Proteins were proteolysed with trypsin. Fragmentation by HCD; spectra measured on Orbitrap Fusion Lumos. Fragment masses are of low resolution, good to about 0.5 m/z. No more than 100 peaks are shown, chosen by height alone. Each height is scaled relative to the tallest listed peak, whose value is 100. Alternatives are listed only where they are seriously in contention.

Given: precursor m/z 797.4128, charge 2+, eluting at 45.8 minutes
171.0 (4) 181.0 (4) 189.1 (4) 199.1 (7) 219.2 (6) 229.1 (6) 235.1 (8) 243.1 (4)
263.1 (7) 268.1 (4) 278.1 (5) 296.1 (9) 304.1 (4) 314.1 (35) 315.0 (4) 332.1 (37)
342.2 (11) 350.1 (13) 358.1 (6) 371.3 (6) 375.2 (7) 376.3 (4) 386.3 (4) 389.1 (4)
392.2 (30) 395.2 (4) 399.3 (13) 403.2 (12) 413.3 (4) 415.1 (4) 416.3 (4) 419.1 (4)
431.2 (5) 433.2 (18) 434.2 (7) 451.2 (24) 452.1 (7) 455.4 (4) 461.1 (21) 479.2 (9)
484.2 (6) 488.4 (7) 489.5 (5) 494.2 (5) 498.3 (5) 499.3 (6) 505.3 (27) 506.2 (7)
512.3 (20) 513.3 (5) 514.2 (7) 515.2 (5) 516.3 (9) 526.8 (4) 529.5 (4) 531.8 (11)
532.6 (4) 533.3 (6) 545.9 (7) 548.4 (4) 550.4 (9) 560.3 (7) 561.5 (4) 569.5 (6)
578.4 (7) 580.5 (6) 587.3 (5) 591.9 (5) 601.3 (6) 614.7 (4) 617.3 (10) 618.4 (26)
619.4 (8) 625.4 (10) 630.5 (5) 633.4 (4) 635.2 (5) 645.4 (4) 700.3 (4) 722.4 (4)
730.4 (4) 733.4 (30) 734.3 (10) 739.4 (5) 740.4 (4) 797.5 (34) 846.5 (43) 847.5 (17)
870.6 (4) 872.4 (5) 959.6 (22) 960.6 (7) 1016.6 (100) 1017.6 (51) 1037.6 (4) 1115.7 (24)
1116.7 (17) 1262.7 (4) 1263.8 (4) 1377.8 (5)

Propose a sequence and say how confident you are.
ESDFVGIIDLLNMK
Chance of being right: 99%
Runners-up: -

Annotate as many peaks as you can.
a2 189.1; b2-H2O 199.1; y2 278.1; a3 304.1; b3-H2O 314.1; b3 332.1; y3-NH3 375.2; y3 392.2; a4 451.2; b4-H2O 461.1; b4 479.2; y4-NH3 488.4; y4 505.3; y4 M+1 506.2; a5 550.4; b5-H2O 560.3; b5 578.4; b6-H2O 617.3; y5 618.4; y5 M+1 619.4; b7-H2O 730.4; y6 733.4; y6 M+1 734.3; y7 846.5; y7 M+1 847.5; y8 959.6; y8 M+1 960.6; y9 1016.6; y9 M+1 1017.6; y10 1115.7; y10 M+1 1116.7; y11 1262.7; y11 M+1 1263.8; y12 1377.8

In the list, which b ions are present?
b3, b4 and b5.

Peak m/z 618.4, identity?
The peak at m/z 618.4 belongs to y5, i.e. the last 5 residues (LLNMK), charge 1+.

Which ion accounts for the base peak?
The peak at m/z 1016.6 belongs to y9, i.e. the last 9 residues (GIIDLLNMK), charge 1+.